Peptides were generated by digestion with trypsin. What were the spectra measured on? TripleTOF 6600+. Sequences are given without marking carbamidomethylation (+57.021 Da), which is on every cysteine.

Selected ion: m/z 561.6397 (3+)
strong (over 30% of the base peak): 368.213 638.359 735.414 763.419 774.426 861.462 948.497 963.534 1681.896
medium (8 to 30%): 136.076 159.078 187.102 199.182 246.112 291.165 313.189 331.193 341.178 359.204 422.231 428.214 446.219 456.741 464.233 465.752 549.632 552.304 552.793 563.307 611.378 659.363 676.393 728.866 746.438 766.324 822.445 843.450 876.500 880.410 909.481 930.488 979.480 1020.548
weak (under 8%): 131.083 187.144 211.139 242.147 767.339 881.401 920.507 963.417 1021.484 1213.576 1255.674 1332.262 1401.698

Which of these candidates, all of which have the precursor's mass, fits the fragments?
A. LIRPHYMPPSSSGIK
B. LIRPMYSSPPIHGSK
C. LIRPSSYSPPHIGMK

Candidate B. The counts of b and y ions that match are 1 for A, 12 for B and 1 for C.

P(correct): 99%
Assignments:
136.076 immonium Y
199.182 a(2)
291.165 y(3)
359.204 y(7)-H2O++
368.213 y(7)++
422.231 b(7)-H2O++
465.752 b(8)-H2O++
611.378 b(5)
638.359 y(6)
728.866 y(13)++
735.414 y(7)
746.438 a(6)
774.426 b(6)
822.445 y(8)
843.450 b(7)-H2O
861.462 b(7)
909.481 y(9)
930.488 b(8)-H2O
948.497 b(8)
1255.674 b(11)